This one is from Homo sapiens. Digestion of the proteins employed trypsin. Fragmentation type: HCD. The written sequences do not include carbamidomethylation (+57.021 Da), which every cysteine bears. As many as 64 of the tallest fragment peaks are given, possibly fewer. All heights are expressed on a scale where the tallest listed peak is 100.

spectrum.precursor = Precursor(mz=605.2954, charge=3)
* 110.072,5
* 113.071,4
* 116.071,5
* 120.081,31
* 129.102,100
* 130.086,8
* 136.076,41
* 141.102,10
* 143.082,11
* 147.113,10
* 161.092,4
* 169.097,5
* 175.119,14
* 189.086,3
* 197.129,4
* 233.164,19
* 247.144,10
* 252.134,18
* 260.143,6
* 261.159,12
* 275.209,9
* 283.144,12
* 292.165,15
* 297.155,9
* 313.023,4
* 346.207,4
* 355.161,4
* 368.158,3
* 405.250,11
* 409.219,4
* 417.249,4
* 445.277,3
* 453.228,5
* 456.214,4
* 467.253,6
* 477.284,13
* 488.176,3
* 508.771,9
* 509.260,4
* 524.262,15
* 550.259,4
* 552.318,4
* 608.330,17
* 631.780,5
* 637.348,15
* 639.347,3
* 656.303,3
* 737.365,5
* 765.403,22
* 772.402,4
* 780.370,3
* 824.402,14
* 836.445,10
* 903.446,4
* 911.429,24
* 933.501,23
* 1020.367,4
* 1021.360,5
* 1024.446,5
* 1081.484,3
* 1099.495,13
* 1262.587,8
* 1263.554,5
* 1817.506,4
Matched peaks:
ion	m/z
y1	147.113
y2	275.209
y4	477.284
y5	608.330
y6	737.365
y7	824.402
y8	911.429
y8^2	456.214
y10	1099.495
y10^2	550.259
y11^2	631.780
b2	292.165
b3	405.250
b4	552.318
b6	772.402
b7	903.446
y1-18	129.102
y1-17	130.086
y9-18	1024.446
y10-18	1081.484
int(FYG)	368.158
imm F	120.081
imm Y	136.076
Assignment: YKLFYGMSSEMAMKK, very strong
Intensity explained: 52%
Backbone bonds with an ion: 12 of 14
Protein match: GMP reductase 2 (GMPR2, Q9P2T1)
Position in protein: 263-277
Neutral mass: 1812.864 Da
Order taken from the database: Y1-K2, A12-M13